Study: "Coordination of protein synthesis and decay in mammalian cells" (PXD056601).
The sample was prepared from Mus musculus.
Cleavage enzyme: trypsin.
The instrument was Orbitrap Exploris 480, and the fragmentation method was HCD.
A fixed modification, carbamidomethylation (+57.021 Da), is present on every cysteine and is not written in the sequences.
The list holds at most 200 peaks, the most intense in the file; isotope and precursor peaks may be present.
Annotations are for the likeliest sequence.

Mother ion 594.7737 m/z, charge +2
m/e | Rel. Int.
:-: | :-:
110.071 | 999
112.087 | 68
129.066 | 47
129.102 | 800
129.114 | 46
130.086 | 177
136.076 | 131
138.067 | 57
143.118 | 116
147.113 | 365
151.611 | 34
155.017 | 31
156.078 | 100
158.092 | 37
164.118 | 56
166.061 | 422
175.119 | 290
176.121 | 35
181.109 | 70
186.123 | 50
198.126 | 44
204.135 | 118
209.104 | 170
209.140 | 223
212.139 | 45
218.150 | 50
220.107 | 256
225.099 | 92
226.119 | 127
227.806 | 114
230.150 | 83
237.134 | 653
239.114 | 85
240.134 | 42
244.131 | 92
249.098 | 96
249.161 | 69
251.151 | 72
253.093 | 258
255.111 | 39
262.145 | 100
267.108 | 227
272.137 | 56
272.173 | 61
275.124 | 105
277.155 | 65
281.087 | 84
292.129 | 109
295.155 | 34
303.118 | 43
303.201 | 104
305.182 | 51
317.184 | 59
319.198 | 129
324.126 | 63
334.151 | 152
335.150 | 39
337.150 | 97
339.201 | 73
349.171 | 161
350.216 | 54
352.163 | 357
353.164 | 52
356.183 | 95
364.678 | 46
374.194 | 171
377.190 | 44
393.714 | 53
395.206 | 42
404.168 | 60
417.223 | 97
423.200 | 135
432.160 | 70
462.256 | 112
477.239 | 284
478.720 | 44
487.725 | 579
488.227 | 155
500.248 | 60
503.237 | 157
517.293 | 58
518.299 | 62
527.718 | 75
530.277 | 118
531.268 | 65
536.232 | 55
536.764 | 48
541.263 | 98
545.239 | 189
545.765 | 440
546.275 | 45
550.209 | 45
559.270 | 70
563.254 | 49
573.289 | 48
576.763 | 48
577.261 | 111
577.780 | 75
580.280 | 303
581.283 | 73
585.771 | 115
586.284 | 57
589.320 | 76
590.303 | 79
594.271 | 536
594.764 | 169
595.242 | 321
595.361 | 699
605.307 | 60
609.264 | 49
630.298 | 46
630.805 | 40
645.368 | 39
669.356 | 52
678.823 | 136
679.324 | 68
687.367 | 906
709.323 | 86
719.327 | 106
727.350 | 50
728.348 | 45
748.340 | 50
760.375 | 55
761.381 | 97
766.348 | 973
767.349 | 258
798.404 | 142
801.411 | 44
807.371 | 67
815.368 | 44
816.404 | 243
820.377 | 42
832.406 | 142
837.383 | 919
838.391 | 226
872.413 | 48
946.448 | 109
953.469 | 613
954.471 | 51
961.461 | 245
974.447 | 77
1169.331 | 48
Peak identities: immonium H = 110.071, y7 = 766.348, y8 = 837.383, y9++ = 487.725, b3 = 352.163, y5 = 580.280, y1 = 175.119, y7 iso1 = 767.349, y8 iso1 = 838.391, y10++ = 545.239, y9++ iso1 = 488.227, b3-H2O = 334.151, b4 = 423.200, immonium Y = 136.076, precursor-H2O++ = 585.771, int. YGA = 292.129, y4 = 417.223, y6 = 709.323, y9 = 974.447, y5 iso1 = 581.283, immonium R-NH3 = 112.087, y2-NH3 = 272.137, y10-H2O++ = 536.232, b3 iso1 = 353.164, y7-H2O = 748.340, y5-NH3 = 563.254, b6 = 609.264, immonium R = 129.114, y9-H2O++ = 478.720, a4 = 395.206, y1-NH3 = 158.092, y1 iso1 = 176.121
Leading candidate: VDHAGEYGANR
Estimated confidence: 0.99
PTMs: none
Formula: C49H73N17O18
Calculated mass: 1187.5319 Da
Mass error: +0.8 ppm
Intensity explained: 32%
Taxon: Mus musculus
Measured neutral mass: 1187.533 Da
Residues whose order the peaks leave open: G8-N10
Further peaks fit a co-eluting peptide: VHHEPQLSDK, charge 2, m/z 595.30; its peaks: y1 = 147.113, b2 = 237.134, y3 = 349.171, b3 = 374.194, y4 = 462.256, b4 = 503.237, y6 = 687.367, b6 = 728.348, y8 = 953.469